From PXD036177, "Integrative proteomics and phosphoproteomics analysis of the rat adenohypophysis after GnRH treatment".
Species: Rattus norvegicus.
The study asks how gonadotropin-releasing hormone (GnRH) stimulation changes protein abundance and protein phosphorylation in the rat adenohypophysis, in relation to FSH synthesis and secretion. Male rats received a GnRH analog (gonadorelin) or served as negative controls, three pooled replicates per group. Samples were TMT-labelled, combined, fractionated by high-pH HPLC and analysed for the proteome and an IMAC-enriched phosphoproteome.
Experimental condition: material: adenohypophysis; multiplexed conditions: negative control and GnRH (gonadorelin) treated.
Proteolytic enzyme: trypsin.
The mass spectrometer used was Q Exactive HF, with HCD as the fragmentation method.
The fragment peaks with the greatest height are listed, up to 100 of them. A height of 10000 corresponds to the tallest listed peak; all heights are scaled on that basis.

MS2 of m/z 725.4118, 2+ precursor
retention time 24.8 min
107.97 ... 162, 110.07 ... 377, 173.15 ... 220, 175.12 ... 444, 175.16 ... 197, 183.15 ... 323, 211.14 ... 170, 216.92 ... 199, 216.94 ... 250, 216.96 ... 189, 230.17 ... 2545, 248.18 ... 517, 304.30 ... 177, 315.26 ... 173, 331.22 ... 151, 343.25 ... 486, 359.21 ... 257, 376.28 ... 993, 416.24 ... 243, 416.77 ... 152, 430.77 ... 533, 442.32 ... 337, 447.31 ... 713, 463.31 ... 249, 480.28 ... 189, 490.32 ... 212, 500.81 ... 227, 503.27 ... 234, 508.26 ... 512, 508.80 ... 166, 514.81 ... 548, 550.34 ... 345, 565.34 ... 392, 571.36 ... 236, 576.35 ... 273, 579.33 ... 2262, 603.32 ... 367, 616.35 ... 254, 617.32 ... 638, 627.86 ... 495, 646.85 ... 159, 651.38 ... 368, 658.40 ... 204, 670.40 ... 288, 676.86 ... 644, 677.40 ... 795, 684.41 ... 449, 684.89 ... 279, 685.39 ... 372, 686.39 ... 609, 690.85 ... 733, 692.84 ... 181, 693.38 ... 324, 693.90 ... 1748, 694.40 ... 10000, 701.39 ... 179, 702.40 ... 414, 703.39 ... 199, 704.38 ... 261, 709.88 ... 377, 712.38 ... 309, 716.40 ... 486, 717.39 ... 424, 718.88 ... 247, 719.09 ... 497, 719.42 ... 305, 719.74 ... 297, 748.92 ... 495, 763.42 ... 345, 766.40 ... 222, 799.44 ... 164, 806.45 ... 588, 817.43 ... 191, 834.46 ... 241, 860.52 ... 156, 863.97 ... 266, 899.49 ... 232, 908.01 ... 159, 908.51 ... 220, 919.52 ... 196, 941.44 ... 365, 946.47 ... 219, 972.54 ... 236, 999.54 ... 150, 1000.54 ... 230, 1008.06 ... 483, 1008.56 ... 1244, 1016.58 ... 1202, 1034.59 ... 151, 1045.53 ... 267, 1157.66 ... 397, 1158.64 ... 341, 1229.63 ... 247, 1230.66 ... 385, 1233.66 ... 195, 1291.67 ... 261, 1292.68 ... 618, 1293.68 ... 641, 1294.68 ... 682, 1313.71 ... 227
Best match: (tmt)-GESLFHSSK(tmt)
Certainty: 0.90
Close rivals: none found
PTMs: a TMT 6/10/11-plex tag on the N-terminus and a TMT 6/10/11-plex tag on K9
Formula: C59[13C]8H106N14[15N]2O19
Calculated mass: 1448.8029 Da
Mass error: +4.2 ppm
Explained intensity: 16%
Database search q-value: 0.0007
From protein: Epithelial cell adhesion molecule (Epcam, O55159)
Location: 222-230
Fragment assignments: 376.28 (y1); 463.31 (y2); 550.34 (y3); 834.46 (y5); 1034.59 (y7); 416.24 (b2); 503.27 (b3); 616.35 (b4); 763.42 (b5); 817.43 (y5-NH3); 1016.58 (y7-H2O); 508.80 (y7-H2O 2+); 716.40 (precursor-H2O 2+); 110.07 (immonium H); 230.17 (intact tag)